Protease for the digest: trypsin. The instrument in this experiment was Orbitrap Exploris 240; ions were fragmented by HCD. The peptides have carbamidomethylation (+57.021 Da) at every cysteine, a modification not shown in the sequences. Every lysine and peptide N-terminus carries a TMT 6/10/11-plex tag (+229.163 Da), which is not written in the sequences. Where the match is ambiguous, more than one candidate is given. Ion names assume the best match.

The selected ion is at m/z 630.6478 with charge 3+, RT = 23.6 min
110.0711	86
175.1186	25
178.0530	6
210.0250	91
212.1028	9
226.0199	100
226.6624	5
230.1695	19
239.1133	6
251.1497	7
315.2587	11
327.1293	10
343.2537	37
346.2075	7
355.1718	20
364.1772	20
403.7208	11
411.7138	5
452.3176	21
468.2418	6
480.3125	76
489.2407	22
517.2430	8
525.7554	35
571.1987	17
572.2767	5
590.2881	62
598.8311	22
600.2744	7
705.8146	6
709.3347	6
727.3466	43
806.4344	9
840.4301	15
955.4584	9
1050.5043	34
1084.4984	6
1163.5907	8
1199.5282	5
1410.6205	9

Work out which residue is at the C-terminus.
R, that is, arginine.

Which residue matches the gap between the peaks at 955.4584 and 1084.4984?
The interval measures 129.0400 and matches glutamate (E), residue mass 129.0426.

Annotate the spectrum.
175.1186 = y1 +R; 489.2407 = y4 +ANE; 590.2881 = y5 +T; 727.3466 = y6 +H; 364.1772 = y6++; 840.4301 = y7 +I; 955.4584 = y8 +D; 1084.4984 = y9 +E; 1199.5282 = y10 +D; 1410.6205 = y12 +PN; 705.8146 = y12++; 343.2537 = b1 +L; 480.3125 = b2 +H; 346.2075 = b4++ +PN; 806.4344 = b5 +D; 403.7208 = b5++; 468.2418 = b6++ +E; 1050.5043 = b7 +D; 525.7554 = b7++; 1163.5907 = b8 +I; 572.2767 = y5-H2O; 709.3347 = y6-H2O; 355.1718 = y6-H2O++; 411.7138 = y7-H2O++; 517.2430 = b7-NH3++; 315.2587 = a1; 452.3176 = a2; 212.1028 = int PN; 239.1133 = int HT; 251.1497 = int IH; 327.1293 = int PND; 571.1987 = int PNDED; 110.0711 = immonium H; 230.1695 = cleaved tag

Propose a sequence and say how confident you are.
1) LHPNDEDIHTANER (confidence 99%)

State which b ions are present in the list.
b1, b2, b4, b5, b6, b7 and b8.

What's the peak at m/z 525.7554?
The peak at m/z 525.7554 is the ion b7++, which here means the first 7 residues (LHPNDED), charge 2+.